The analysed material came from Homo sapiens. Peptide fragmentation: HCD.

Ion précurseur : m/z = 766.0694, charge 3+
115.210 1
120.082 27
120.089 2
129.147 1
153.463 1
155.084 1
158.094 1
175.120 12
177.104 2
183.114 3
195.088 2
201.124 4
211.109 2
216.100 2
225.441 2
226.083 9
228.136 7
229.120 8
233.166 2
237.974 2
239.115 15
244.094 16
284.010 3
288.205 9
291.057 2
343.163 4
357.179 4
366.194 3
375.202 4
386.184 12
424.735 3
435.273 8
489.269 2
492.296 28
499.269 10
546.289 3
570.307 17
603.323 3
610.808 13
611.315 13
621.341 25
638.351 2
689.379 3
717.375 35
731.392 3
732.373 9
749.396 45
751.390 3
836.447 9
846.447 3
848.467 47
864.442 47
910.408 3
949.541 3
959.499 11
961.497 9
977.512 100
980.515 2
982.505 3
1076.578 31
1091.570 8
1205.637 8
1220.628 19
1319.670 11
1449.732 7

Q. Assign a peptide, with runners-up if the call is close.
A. THFLAFFLNEVEVQEGFLR - very high, 99%

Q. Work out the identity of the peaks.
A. 120.082: Imm-F; 158.094: y1-NH3; 175.120: y1; 201.124: int EV-CO; 211.109: int EV-H2O; 216.100: int NE-CO; 226.083: int NE-H2O; 228.136: int LN; 229.120: int EV; 239.115: b2; 244.094: int NE; 288.205: y2; 343.163: int NEV; 357.179: int LNE; 366.194: y6-H2O²⁺; 375.202: y6²⁺; 386.184: b3; 424.735: y7²⁺; 435.273: y3; 489.269: b8²⁺; 492.296: y4; 499.269: b4; 546.289: b9²⁺; 570.307: b5; 610.808: b10²⁺; 611.315: b10²⁺+i; 621.341: y5; 689.379: a6; 717.375: b6; 731.392: y6-H2O; 732.373: y6-NH3; 749.396: y6; 836.447: a7; 848.467: y7; 864.442: b7; 1076.578: y9; 1091.570: b9; 1205.637: y10; 1220.628: b10; 1319.670: b11

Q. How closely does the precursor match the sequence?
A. Theoretical m/z = 766.0635, thus error = +7.6 ppm.